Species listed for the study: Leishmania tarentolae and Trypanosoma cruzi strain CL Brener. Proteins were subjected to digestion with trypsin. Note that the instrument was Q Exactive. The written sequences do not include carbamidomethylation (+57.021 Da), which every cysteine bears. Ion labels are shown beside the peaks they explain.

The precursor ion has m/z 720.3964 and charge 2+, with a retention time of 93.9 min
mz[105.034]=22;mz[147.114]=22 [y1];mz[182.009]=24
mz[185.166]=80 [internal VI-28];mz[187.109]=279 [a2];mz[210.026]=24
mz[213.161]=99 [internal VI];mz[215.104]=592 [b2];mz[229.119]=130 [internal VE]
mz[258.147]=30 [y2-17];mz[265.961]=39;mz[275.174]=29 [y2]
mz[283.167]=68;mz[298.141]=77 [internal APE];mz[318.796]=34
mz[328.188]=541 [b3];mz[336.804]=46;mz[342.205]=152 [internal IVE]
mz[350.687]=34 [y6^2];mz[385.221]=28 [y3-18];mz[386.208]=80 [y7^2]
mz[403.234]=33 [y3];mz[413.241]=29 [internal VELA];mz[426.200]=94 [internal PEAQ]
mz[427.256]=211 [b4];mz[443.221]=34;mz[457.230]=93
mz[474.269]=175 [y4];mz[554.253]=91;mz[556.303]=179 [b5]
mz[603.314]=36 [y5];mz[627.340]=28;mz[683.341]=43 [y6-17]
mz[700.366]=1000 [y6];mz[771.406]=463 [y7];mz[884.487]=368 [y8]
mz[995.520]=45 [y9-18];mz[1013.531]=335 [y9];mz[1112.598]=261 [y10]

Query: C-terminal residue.
Lysine, written K.

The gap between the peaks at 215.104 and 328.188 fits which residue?
Taking the difference yields 113.084, in agreement with leucine or isoleucine (L/I), residue mass 113.084.

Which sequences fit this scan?
1) DVIVELAPEAQQK	confident